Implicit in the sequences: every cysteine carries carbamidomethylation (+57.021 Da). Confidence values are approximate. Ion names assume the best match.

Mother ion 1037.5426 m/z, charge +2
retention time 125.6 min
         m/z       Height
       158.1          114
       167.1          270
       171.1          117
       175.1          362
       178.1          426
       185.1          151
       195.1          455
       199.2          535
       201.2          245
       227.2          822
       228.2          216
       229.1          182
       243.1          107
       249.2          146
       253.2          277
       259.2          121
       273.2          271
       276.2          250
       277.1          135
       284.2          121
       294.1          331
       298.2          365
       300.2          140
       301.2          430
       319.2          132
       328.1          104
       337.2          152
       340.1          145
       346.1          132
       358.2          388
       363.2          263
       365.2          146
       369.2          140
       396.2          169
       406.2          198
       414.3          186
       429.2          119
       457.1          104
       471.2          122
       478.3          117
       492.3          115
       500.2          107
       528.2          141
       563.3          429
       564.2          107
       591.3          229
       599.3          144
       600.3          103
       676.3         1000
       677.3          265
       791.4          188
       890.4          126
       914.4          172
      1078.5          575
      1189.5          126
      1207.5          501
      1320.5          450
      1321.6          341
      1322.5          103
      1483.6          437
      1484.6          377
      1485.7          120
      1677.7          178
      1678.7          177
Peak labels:
175.1  y(1)
276.2  y(2)
363.2  y(3)
492.3  y(4)
563.3  y(5)
676.3  y(6)
791.4  y(7)
890.4  y(8)
1078.5  y(10)
1207.5  y(11)
1320.5  y(12)
1483.6  y(13)
1677.7  y(15)
227.2  b(2)
298.2  b(3)
591.3  b(6)
158.1  y(1)-17
259.2  y(2)-17
346.1  y(3)-17
1189.5  y(11)-18
199.2  a(2)
369.2  a(4)
564.2  y(5) isotope
677.3  y(6) isotope
1321.6  y(12) isotope
1484.6  y(13) isotope
1678.7  y(15) isotope
Leading candidate: LLAVGHYLESTVDIAESTR - 99%
Mods: none
Elemental formula: C91H148N24O31
Calculated monoisotopic mass: 2073.0742 Da
Mass error: -1.7 ppm
Intensity explained: 56%
Source protein: Bifunctional aspartokinase/homoserine dehydrogenase 1 (thrA, P00561)
Taxon: Escherichia coli
Stretches of unproven order: G5-H6, S10-T11

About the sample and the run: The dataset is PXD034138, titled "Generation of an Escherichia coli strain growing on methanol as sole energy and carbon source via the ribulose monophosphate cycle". Organism: Escherichia coli. The study compares the proteome of an ancestral methanol-dependent Escherichia coli strain (BW25113 ΔfrmA ΔtpiA expressing mdh, hps and phi) grown on methanol plus pyruvate with that of an evolved synthetic methylotroph grown on methanol alone. Five biological replicate cultures per strain were harvested at mid-exponential phase and analysed by label-free proteomics. Sample details: material: cells. Enzyme used for proteolysis: trypsin. The experiment used Orbitrap Fusion Lumos as its mass spectrometer. Fragment masses are of low resolution, good to about 0.5 m/z.